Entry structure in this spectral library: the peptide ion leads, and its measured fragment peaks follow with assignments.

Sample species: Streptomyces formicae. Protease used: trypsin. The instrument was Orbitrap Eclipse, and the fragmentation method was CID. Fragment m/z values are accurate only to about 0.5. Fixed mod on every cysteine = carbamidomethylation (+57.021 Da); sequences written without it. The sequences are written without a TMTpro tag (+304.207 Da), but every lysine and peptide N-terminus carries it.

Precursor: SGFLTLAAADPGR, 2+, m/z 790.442
311.18 | 2; 312.20 | 2 "y3-NH3"; 329.17 | 43 "y3"; 330.05 | 2; 392.22 | 2; 596.37 | 2 "b3"; 657.32 | 1; 678.38 | 2; 684.53 | 1; 709.50 | 4 "b4";
740.97 | 1; 748.03 | 1; 748.49 | 2; 755.48 | 7; 764.18 | 2; 768.35 | 1; 769.32 | 1; 769.78 | 2; 770.68 | 1; 772.38 | 2;
772.74 | 2; 776.15 | 2; 781.36 | 3 "p-H2O++"; 810.44 | 3 "b5"; 871.51 | 3 "y9"; 923.50 | 5 "b6"; 984.60 | 1; 994.62 | 5 "b7"; 1065.63 | 6 "b8"; 1136.63 | 4 "b9";
1188.60 | 4 "y12"; 1233.64 | 2 "b10-H2O"; 1250.67 | 1; 1251.15 | 1; 1251.71 | 100 "b10"; 1252.72 | 13 "b10 isotope"; 1350.67 | 1; 1418.76 | 2; 1419.72 | 4; 1420.80 | 1;
1421.73 | 2; 1422.80 | 3; 1423.81 | 3; 1424.77 | 6; 1425.73 | 5
Certainty: 0.99

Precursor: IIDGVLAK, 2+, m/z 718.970
305.23 | 8; 390.27 | 12 "a1"; 418.28 | 44 "b1"; 451.26 | 38 "y1"; 500.31 | 15; 522.35 | 24 "y2"; 531.26 | 15 "b2"; 531.71 | 10; 548.37 | 10; 564.35 | 8;
569.81 | 4; 575.31 | 6; 605.31 | 6; 613.56 | 6; 635.44 | 36 "y3"; 645.41 | 11; 646.36 | 100 "b3"; 647.38 | 9 "b3 isotope"; 658.27 | 8; 658.59 | 8;
658.94 | 7; 669.58 | 11; 677.85 | 7; 683.93 | 7; 684.37 | 4; 688.34 | 7; 692.64 | 5; 700.86 | 5; 701.47 | 7; 703.49 | 6 "b4";
710.02 | 24 "p-H2O++"; 750.41 | 15; 774.37 | 5; 791.48 | 83 "y5"; 791.91 | 4; 792.48 | 12; 802.45 | 37 "b5"; 803.48 | 6 "b5 isotope"; 804.48 | 6; 825.53 | 4;
863.39 | 8; 873.42 | 5; 906.47 | 26 "y6"; 915.56 | 32 "b6"; 934.51 | 6; 938.44 | 8; 986.60 | 24 "b7"; 987.26 | 4; 1019.58 | 62 "y7"; 1020.60 | 8 "y7 isotope";
1132.67 | 5; 1138.60 | 7; 1204.66 | 7; 1205.69 | 4; 1207.73 | 18; 1275.65 | 11; 1276.73 | 47; 1277.85 | 28; 1278.80 | 20; 1279.81 | 45;
1280.77 | 23; 1281.79 | 29; 1282.74 | 29; 1283.64 | 5
Certainty: 0.99